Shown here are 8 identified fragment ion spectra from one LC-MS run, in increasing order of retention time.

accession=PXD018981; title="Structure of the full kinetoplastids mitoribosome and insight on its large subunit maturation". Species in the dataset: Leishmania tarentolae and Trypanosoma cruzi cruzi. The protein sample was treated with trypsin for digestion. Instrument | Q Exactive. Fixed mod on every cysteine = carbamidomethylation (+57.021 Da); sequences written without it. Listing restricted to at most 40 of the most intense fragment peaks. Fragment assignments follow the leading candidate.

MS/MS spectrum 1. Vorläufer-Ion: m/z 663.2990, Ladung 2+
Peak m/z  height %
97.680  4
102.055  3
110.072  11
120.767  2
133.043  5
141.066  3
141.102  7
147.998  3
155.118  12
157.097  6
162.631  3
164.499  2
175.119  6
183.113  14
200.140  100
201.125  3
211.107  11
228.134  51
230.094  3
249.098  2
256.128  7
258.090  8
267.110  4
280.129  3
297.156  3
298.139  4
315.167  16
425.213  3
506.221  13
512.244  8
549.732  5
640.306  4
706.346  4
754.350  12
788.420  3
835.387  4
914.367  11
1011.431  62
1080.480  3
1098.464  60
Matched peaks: 175.119 y1, 425.213 y3, 512.244 y4, 640.306 y5, 754.350 y6, 914.367 y7, 1011.431 y8, 506.221 y8 2+, 1098.464 y9, 549.732 y9 2+, 228.134 b2, 315.167 b3, 211.107 b2-NH3, 297.156 b3-H2O, 298.139 b3-NH3, 200.140 a2, 183.113 int IS-H2O, 201.125 int IS, 230.094 int PC-CO, 258.090 int PC, 133.043 imm C(cam)
First choice: NISPCNQSSYR
Estimated confidence: secure, 99%
Also possible: -
Modifications: only the fixed ones; Calculated monoisotopic mass: 1324.5830 Da; Backbone bonds with an ion: 8 of 10

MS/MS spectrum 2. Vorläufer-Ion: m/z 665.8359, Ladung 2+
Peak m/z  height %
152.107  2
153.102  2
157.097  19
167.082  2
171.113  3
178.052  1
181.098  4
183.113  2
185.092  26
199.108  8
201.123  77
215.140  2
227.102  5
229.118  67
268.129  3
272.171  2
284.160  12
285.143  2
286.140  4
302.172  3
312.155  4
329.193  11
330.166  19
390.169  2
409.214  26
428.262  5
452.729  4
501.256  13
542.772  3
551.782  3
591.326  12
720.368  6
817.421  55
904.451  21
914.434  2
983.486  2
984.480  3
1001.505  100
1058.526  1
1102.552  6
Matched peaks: 272.171 y2, 329.193 y3, 428.262 y4, 591.326 y5, 720.368 y6, 817.421 y7, 409.214 y7 2+, 904.451 y8, 452.729 y8 2+, 1001.505 y9, 501.256 y9 2+, 1102.552 y10, 551.782 y10 2+, 229.118 b2, 330.166 b3, 983.486 y9-H2O, 542.772 y10-H2O 2+, 312.155 b3-H2O, 201.123 a2, 302.172 a3, 157.097 int VG, 167.082 int PS-H2O, 171.113 int TP-CO, 181.098 int TP-H2O, 185.092 int PS, 199.108 int TP, 215.140 int LT, 227.102 int PE, 268.129 int TPS-H2O, 286.140 int TPS, 390.169 int PEY
First choice: DLTPSPEYVGPR
Estimated confidence: secure, 99%
Also possible: -
Modifications: none; Calculated monoisotopic mass: 1329.6565 Da; Backbone bonds with an ion: 9 of 11

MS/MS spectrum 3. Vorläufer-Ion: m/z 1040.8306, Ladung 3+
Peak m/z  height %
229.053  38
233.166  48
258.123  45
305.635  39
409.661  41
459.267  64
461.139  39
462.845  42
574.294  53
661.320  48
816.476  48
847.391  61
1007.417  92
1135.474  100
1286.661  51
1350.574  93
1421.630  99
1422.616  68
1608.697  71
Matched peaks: 459.267 y4, 574.294 y5, 661.320 y6, 847.391 y8, 1007.417 y9, 1135.474 y10, 1350.574 y12, 1421.630 y13, 816.476 b7, 1286.661 b11, 233.166 a2, 258.123 int WA
First choice: LFQEKLGNQDIQVWASQQCGESDANVR
Estimated confidence: probable, 90%
Also possible: -
Modifications: only the fixed ones; Calculated monoisotopic mass: 3119.4731 Da; Backbone bonds with an ion: 10 of 26

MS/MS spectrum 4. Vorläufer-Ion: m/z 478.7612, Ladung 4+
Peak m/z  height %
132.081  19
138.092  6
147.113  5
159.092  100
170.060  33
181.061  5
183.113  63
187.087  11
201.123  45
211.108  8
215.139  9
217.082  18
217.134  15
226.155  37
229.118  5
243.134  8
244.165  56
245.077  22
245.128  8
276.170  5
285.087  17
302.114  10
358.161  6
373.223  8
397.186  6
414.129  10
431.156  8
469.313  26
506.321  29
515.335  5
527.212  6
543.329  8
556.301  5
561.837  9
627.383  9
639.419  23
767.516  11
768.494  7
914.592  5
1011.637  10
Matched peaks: 147.113 y1, 244.165 y2, 469.313 y4, 639.419 y6, 767.516 y7, 1011.637 y9, 506.321 y9 2+, 627.383 y11 2+, 229.118 b2, 226.155 y2-H2O, 561.837 y10-H2O 2+, 211.108 b2-H2O, 397.186 b3-H2O, 201.123 a2, 215.139 int EL-CO, 217.082 int DE-CO, 217.134 int PF-CO, 243.134 int EL, 245.077 int DE, 245.128 int PF, 276.170 int FK, 302.114 int WD, 358.161 int DEL, 373.223 int PFK, 431.156 int WDE, 543.329 int PFKGL, 159.092 imm W
First choice: EVWDELEPFKGLPKPK
Estimated confidence: secure, 99%
Also possible: -
Modifications: none; Calculated monoisotopic mass: 1911.0142 Da; Backbone bonds with an ion: 8 of 15

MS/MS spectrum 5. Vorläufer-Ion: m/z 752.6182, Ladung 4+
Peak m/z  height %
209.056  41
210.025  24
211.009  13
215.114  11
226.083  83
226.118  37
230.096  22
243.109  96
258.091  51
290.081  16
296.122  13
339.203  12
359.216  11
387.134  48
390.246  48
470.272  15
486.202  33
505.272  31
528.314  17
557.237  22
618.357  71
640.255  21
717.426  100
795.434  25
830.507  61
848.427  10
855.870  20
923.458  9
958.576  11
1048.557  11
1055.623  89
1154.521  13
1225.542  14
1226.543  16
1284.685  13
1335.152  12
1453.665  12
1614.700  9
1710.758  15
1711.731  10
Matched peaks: 390.246 y3, 505.272 y4, 618.357 y5, 717.426 y6, 359.216 y6 2+, 830.507 y7, 958.576 y8, 1055.623 y9, 528.314 y9 2+, 1284.685 y11, 243.109 b2, 226.083 b2-NH3, 215.114 a2, 226.118 int QP, 230.096 int PC-CO, 258.091 int PC, 290.081 int CE, 339.203 int PQI, 387.134 int PCE, 486.202 int PCEV, 557.237 int PCEVA
First choice: NQPCEVASLWQHCLNDPQIVLDSKR
Estimated confidence: probable, 90%
Also possible: -
Modifications: only the fixed ones; Calculated monoisotopic mass: 3006.4440 Da; Backbone bonds with an ion: 9 of 24

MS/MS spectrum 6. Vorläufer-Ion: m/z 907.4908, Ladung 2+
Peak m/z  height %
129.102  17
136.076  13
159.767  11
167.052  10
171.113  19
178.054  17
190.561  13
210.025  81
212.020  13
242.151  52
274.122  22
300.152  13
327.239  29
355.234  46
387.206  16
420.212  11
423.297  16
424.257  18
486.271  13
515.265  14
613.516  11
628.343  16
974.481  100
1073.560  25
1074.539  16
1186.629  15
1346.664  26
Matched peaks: 420.212 y4, 974.481 y9, 1073.560 y10, 1186.629 y11, 1346.664 y12, 171.113 b2, 242.151 b3, 355.234 b4, 628.343 b6, 129.102 y1-H2O, 327.239 a4, 274.122 int LC, 387.206 int LLC, 486.271 int LCIV
First choice: IGALLCIVPQDTISADK
Estimated confidence: secure, 99%
Also possible: -
Modifications: only the fixed ones; Calculated monoisotopic mass: 1812.9655 Da; Backbone bonds with an ion: 8 of 16

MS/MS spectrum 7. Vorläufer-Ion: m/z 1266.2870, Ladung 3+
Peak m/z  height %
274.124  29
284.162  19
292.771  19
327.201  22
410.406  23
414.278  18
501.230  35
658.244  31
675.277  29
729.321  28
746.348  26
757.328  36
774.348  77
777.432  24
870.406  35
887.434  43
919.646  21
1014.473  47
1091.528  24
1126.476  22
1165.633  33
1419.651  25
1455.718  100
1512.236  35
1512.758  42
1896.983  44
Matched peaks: 777.432 y6, 1165.633 y9, 1896.983 y15, 1091.528 y18 2+, 1455.718 y25 2+, 1512.236 y26 2+, 274.124 b2, 675.277 b6, 774.348 b7, 887.434 b8, 658.244 b6-NH3, 757.328 b7-NH3, 870.406 b8-NH3, 746.348 a7, 327.201 int NVL
First choice: LCTGENVLPQVSSTEGIDEPSFRDQFLPQLTYR
Estimated confidence: probable, 90%
Also possible: -
Modifications: only the fixed ones; Calculated monoisotopic mass: 3795.8414 Da; Backbone bonds with an ion: 8 of 32

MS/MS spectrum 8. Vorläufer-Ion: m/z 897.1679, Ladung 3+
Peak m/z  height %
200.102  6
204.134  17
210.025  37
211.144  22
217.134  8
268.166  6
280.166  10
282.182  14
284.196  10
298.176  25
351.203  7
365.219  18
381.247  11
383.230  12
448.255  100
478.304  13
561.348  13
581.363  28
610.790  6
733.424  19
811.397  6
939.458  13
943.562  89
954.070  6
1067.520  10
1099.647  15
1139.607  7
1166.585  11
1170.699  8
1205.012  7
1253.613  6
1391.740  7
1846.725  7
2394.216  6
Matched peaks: 204.134 y2, 351.203 y3, 448.255 y4, 561.348 y5, 733.424 y7, 943.562 y9, 1099.647 y11, 1170.699 y12, 284.196 b3, 381.247 b4, 581.363 b6, 1391.740 b16, 200.102 int QA, 211.144 int LP, 280.166 int PLS-H2O, 282.182 int PIA, 298.176 int PLS, 383.230 int PIAT
First choice: AVLPLSPPSSAGGSGLQAGVPIATIPFGK
Estimated confidence: probable, 90%
Also possible: -
Modifications: none; Calculated monoisotopic mass: 2688.4851 Da; Backbone bonds with an ion: 12 of 28